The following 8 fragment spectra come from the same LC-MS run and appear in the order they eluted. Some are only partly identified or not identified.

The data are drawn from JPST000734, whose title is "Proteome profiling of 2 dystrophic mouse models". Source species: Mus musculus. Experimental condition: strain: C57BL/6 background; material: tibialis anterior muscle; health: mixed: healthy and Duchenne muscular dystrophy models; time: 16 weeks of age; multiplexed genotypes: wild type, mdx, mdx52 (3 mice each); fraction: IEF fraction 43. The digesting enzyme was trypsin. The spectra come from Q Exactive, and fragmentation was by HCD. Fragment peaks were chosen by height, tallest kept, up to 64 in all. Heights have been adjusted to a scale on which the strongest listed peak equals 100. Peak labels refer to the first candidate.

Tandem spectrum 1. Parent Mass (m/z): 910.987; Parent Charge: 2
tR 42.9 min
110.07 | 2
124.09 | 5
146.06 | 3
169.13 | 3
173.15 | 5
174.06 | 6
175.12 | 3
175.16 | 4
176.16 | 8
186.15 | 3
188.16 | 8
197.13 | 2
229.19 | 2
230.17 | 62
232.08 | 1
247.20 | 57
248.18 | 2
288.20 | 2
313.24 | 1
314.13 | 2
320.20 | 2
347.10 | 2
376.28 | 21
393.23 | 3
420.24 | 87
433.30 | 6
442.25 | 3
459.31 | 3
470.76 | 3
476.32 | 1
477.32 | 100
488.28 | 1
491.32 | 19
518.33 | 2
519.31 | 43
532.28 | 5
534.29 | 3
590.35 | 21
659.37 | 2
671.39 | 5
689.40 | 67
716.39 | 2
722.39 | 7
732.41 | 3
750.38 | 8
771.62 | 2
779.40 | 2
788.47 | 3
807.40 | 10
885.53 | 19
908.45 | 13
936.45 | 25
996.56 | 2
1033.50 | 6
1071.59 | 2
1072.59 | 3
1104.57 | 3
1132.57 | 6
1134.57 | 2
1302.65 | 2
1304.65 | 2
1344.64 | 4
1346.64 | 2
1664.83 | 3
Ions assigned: {"169.13": "int. PV-CO", "197.13": "int. PV", "230.17": "whole tag", "232.08": "int. AC(cam)", "314.13": "int. PDT", "347.10": "int. C(cam)GE", "376.28": "y_1+", "420.24": "b_1+", "459.31": "y_2-H2O+", "477.32": "y_2+", "491.32": "a_2+", "519.31": "b_2+", "590.35": "b_3+", "671.39": "y_4-H2O+", "689.40": "y_4+", "722.39": "a_4+", "750.38": "b_4+", "779.40": "a_5+", "788.47": "y_5+", "807.40": "b_5+", "885.53": "y_6+", "908.45": "a_6+", "936.45": "b_6+", "996.56": "y_7-H2O+", "1033.50": "b_7+", "1071.59": "y_8+", "1072.59": "y_8+ iso1", "1104.57": "a_8+", "1132.57": "b_8+", "1302.65": "y_10+", "1344.64": "b_10+"}
Plausible peptides: {"(tmt)-W(kyn)VAC(cam)GEPVPDTK(tmt)": "highly likely, 90%"}
Chemical formula: C75[13C]8H131N17[15N]2O24S
Monoisotopic mass: 1819.9544 Da
Explained intensity: 78%

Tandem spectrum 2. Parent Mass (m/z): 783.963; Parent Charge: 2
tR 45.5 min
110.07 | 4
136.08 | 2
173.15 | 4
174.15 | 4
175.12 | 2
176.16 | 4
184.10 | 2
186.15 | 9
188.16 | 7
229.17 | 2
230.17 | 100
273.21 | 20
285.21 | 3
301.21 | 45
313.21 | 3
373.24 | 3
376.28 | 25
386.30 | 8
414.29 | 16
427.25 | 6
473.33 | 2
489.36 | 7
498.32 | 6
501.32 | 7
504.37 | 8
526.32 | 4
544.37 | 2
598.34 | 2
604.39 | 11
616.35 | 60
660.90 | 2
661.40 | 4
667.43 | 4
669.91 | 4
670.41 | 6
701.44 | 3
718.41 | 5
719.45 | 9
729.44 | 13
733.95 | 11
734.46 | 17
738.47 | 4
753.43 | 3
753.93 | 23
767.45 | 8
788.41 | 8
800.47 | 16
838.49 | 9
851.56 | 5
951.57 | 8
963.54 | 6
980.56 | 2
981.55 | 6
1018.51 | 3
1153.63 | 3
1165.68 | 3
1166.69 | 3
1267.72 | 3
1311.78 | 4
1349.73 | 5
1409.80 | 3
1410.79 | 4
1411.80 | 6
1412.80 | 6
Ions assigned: {"136.08": "immonium Y", "230.17": "whole tag", "273.21": "a_1+", "301.21": "b_1+", "376.28": "y_1+", "386.30": "a_2+", "414.29": "b_2+", "473.33": "a_3+", "501.32": "b_3+", "598.34": "b_4-H2O+", "604.39": "y_2+", "616.35": "b_4+", "701.44": "a_5+", "729.44": "b_5+", "767.45": "y_3+", "800.47": "b_6+", "838.49": "y_4+", "951.57": "y_5+", "963.54": "b_7+", "1153.63": "y_7+"}
Plausible peptides: {"(tmt)-ALSDIAYK(succ)K(tmt)": "highly likely, 90%"}
Chemical formula: C66[13C]8H121N13[15N]2O21
Monoisotopic mass: 1565.9071 Da
Explained intensity: 61%

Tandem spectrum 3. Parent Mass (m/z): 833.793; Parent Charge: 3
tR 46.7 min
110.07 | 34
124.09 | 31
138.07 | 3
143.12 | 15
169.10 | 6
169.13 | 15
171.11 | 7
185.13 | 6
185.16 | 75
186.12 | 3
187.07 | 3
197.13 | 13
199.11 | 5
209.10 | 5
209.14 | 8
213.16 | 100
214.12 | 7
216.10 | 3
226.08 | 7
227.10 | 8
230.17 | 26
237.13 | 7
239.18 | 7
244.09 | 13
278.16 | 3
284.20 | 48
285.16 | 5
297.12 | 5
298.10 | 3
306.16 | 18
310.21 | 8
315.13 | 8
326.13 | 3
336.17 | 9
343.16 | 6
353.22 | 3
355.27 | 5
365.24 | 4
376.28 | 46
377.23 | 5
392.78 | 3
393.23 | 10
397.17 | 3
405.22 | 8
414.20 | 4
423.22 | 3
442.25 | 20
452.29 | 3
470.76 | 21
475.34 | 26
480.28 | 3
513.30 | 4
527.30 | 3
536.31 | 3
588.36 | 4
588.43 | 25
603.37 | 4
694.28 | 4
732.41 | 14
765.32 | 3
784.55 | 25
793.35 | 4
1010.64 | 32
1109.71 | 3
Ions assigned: {"110.07": "immonium H", "143.12": "int. AV-CO", "169.10": "int. PA", "169.13": "int. VP-CO", "171.11": "int. AV", "185.13": "int. LA", "185.16": "a_2+", "186.12": "int. VN-CO", "187.07": "int. GE", "197.13": "int. VP", "199.11": "int. PE-CO", "209.10": "int. AH", "209.14": "int. HV-CO", "213.16": "b_2+", "214.12": "int. VN", "216.10": "int. NE-CO", "226.08": "int. NE-H2O", "227.10": "int. PE", "230.17": "whole tag", "237.13": "int. HV", "244.09": "int. NE", "284.20": "b_3+", "285.16": "int. AVN", "297.12": "int. NEA-H2O", "306.16": "int. PAH", "310.21": "int. PVL", "315.13": "int. NEA", "343.16": "int. VNE", "376.28": "y_1+", "392.78": "y_5++", "405.22": "int. PAHV", "414.20": "int. AVNE", "423.22": "int. VPEP", "475.34": "y_2+", "480.28": "b_5-NH3+", "536.31": "int. PEPVL", "588.43": "y_3+", "784.55": "y_5+", "1010.64": "y_7+", "1109.71": "y_8+"}
Plausible peptides: {"VLAVNEAGESDPAHVPEPVLVK(tmt)": "highly likely, 90%"}
Chemical formula: C109[13C]4H184N27[15N]O35
Monoisotopic mass: 2498.3583 Da
Explained intensity: 79%

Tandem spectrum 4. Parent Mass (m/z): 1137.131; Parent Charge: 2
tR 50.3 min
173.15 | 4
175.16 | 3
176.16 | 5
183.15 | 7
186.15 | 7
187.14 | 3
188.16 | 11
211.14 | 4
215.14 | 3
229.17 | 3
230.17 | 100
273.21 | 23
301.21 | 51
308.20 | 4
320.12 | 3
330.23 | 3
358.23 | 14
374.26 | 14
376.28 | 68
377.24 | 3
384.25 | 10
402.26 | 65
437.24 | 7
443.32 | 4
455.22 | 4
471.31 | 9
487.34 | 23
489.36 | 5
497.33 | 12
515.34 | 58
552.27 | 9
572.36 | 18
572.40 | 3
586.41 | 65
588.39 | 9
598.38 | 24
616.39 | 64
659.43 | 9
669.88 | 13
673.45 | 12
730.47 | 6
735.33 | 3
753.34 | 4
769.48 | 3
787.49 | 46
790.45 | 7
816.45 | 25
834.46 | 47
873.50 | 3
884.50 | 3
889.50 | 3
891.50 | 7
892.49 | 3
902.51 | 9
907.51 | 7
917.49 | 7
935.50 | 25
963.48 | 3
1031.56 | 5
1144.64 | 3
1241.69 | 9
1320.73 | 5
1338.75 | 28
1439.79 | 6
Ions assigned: {"183.15": "int. PL-CO", "187.14": "int. TL-CO", "211.14": "int. PL", "215.14": "int. TL", "230.17": "whole tag", "273.21": "a_1+", "301.21": "b_1+", "308.20": "int. PPL", "320.12": "int. TW(diox)", "374.26": "a_2+", "376.28": "y_1+", "384.25": "b_2-H2O+", "402.26": "b_2+", "437.24": "int. PPLE", "455.22": "int. PLED", "487.34": "a_3+", "489.36": "y_2+", "497.33": "b_3-H2O+", "515.34": "b_3+", "552.27": "int. PPLED", "586.41": "y_3+", "588.39": "a_4+", "598.38": "b_4-H2O+", "616.39": "b_4+", "669.88": "y_11++", "673.45": "y_4+", "730.47": "y_5+", "769.48": "y_6-H2O+", "787.49": "y_6+", "816.45": "b_5-H2O+", "834.46": "b_5+", "884.50": "y_7-H2O+", "902.51": "y_7+", "907.51": "a_6+", "917.49": "b_6-H2O+", "935.50": "b_6+", "1031.56": "y_8+", "1144.64": "y_9+", "1241.69": "y_10+", "1320.73": "y_11-H2O+", "1338.75": "y_11+", "1439.79": "y_12+"}
Plausible peptides: {"(tmt)-ATLTW(diox)TPPLEDGGSPIK(tmt)": "highly likely, 90%"}
Chemical formula: C97[13C]8H167N21[15N]2O32
Monoisotopic mass: 2272.2357 Da
Explained intensity: 87%

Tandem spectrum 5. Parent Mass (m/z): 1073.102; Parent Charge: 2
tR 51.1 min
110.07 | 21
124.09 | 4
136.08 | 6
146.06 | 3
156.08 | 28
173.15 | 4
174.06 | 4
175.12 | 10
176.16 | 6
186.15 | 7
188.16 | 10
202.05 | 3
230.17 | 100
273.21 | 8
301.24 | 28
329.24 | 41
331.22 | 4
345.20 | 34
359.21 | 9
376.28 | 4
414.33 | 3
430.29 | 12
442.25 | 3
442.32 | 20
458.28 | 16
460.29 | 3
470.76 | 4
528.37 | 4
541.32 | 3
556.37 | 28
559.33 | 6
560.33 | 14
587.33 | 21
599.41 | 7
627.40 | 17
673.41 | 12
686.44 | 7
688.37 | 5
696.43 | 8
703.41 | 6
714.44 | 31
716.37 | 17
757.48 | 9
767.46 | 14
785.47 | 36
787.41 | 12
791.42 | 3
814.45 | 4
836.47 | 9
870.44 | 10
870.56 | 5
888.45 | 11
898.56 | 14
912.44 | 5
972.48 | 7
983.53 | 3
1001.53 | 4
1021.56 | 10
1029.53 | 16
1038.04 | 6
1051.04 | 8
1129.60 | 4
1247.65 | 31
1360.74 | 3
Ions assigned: {"136.08": "immonium Y", "230.17": "whole tag", "301.24": "a_1+", "329.24": "b_1+", "376.28": "y_1+", "414.33": "a_2+", "442.32": "b_2+", "528.37": "a_3+", "556.37": "b_3+", "560.33": "y_3+", "599.41": "a_4+", "627.40": "b_4+", "673.41": "y_4+", "686.44": "a_5+", "696.43": "b_5-H2O+", "714.44": "b_5+", "757.48": "a_6+", "767.46": "b_6-H2O+", "785.47": "b_6+", "836.47": "y_5+", "870.56": "a_7+", "898.56": "b_7+", "1021.56": "y_7+", "1247.65": "y_9+", "1360.74": "y_10+"}
Plausible peptides: {"(tmt)-VLNASAIPEGQYID(-h2o)SK(tmt)": "more likely than not, 65%", "(tmt)-VLNASAIPEGQYIDS(-h2o)K(tmt)": "less likely, 25%"}
Localization is not certain.

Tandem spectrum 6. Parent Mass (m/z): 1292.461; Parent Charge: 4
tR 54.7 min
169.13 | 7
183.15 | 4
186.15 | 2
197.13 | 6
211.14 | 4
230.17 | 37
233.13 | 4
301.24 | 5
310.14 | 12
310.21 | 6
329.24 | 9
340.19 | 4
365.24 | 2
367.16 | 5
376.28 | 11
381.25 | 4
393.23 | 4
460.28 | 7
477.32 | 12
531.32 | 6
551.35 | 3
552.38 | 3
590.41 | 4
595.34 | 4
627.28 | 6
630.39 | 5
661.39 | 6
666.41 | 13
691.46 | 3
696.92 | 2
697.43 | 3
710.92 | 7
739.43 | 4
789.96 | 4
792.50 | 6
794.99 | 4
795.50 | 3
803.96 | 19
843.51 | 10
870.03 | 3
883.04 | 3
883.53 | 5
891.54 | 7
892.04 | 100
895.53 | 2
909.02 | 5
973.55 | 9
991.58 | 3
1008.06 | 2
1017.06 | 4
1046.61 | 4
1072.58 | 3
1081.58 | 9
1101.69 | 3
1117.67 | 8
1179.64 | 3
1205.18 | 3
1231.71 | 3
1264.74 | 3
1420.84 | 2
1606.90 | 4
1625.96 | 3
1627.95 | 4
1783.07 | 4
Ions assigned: {"169.13": "int. PV-CO", "183.15": "int. PL-CO", "197.13": "int. PV", "211.14": "int. PL", "230.17": "whole tag", "301.24": "a_1+", "310.14": "int. PPD", "310.21": "int. PVL", "329.24": "b_1+", "340.19": "int. EPL", "367.16": "int. GPPD", "376.28": "y_1+", "381.25": "int. PVLA", "460.28": "b_2+", "477.32": "y_2+", "531.32": "b_3+", "551.35": "b_6++", "590.41": "y_3+", "595.34": "int. PVLAVD", "627.28": "int. PYGPPD", "630.39": "b_4+", "661.39": "b_8++", "666.41": "int. PPK(tmt)N", "691.46": "y_4+", "710.92": "b_9++", "739.43": "b_10++", "792.50": "y_5+", "794.99": "y_10++", "803.96": "b_11++", "843.51": "y_11++", "883.04": "y_12-H2O++", "883.53": "y_12-NH3++", "892.04": "y_12++", "909.02": "b_13++", "973.55": "b_14++", "1008.06": "b_15-H2O++", "1017.06": "b_15++", "1046.61": "y_15++", "1072.58": "b_16-H2O++", "1081.58": "b_16++", "1101.69": "b_6+", "1117.67": "y_8+", "1179.64": "b_18++", "1205.18": "y_18++", "1231.71": "y_9+", "1264.74": "b_7+", "1420.84": "b_9+", "1606.90": "b_11+", "1783.07": "y_12+"}
Plausible peptides: {"(tmt)-VMAVNK(tmt)YGVGEPLESEPVLAVDPYGPPDPPK(tmt)NPEVTTITK(tmt) with an M+2 precursor": "almost certain, 99%"}
Chemical formula: C224[13C]16H383N49[15N]4O69S
Monoisotopic mass: 5163.8229 Da
Explained intensity: 89%

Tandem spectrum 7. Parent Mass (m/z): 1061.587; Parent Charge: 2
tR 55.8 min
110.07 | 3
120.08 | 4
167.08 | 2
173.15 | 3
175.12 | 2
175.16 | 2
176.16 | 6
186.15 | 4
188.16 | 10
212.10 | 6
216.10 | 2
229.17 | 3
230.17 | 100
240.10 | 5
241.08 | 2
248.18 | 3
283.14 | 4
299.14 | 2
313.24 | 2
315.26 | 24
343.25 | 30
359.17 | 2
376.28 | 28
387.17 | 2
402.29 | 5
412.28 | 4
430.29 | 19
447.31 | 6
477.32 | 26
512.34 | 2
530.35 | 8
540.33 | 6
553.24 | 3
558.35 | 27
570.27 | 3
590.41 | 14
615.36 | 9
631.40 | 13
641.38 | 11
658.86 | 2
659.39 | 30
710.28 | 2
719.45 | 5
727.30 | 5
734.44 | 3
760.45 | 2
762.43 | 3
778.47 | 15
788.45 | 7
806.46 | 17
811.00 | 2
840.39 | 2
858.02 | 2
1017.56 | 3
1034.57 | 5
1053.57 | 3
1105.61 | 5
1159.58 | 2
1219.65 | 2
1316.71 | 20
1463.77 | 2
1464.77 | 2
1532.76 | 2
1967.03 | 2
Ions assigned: {"120.08": "immonium F", "212.10": "int. PN", "216.10": "int. SQ", "230.17": "whole tag", "283.14": "int. PNA", "315.26": "a_1+", "343.25": "b_1+", "359.17": "int. FPN", "376.28": "y_1+", "387.17": "int. AD(-h2o)FA", "402.29": "a_2+", "412.28": "b_2-H2O+", "430.29": "b_2+", "477.32": "y_2+", "530.35": "a_3+", "540.33": "b_3-H2O+", "558.35": "b_3+", "590.41": "y_3+", "631.40": "a_4+", "641.38": "b_4-H2O+", "658.86": "y_10++", "659.39": "b_4+", "719.45": "y_4+", "778.47": "a_5+", "788.45": "b_5-H2O+", "806.46": "b_5+", "1017.56": "b_7+", "1034.57": "y_7+", "1105.61": "y_8+", "1219.65": "y_9+", "1316.71": "y_10+", "1463.77": "y_11+", "1464.77": "y_11+ iso1", "1532.76": "b_12+"}
Plausible peptides: {"(tmt)-LSQTFPNAD(-h2o)FAEITK(tmt)": "highly likely, 85%", "something unlisted": "less likely, 15%"}
Chemical formula: C92[13C]8H154N20[15N]2O28
Monoisotopic mass: 2121.1512 Da
Explained intensity: 82%

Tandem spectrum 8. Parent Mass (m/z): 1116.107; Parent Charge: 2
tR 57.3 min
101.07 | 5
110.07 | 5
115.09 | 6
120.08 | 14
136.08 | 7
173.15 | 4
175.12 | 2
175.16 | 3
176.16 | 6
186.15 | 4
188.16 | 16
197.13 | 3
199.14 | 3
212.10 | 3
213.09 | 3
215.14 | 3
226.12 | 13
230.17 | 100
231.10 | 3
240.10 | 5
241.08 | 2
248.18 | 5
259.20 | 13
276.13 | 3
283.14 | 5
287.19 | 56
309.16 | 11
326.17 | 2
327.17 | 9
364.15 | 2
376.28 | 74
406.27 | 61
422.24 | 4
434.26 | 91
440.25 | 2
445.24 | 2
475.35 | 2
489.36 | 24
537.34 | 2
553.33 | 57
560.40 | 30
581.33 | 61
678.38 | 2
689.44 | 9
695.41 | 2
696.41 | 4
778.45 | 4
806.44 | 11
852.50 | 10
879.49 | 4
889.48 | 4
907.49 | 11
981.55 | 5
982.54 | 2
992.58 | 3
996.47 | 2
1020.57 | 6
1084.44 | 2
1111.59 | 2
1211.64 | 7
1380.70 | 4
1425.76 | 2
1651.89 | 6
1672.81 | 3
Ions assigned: {"101.07": "immonium Q", "120.08": "immonium F", "136.08": "immonium Y", "197.13": "int. TI-H2O", "213.09": "int. TQ(deam)-H2O", "215.14": "int. TI", "226.12": "int. PQ", "230.17": "whole tag", "231.10": "int. TQ(deam)", "259.20": "a_1+", "287.19": "b_1+", "309.16": "int. PQT-H2O", "327.17": "int. PQT", "364.15": "int. YEA", "376.28": "y_1+", "406.27": "a_2+", "434.26": "b_2+", "440.25": "int. PQTI", "489.36": "y_2+", "553.33": "a_3+", "560.40": "y_3+", "581.33": "b_3+", "678.38": "b_4+", "689.44": "y_4+", "778.45": "a_5+", "806.44": "b_5+", "852.50": "y_5+", "879.49": "a_6+", "889.48": "b_6-H2O+", "907.49": "b_6+", "981.55": "y_6+", "992.58": "a_7+", "1020.57": "b_7+", "1211.64": "y_8+"}
Plausible peptides: {"(tmt)-GFFPQTITQ(deam)EYEAIK(tmt)": "almost certain, 98%"}
Chemical formula: C99[13C]8H161N19[15N]2O30
Monoisotopic mass: 2230.1927 Da
Explained intensity: 87%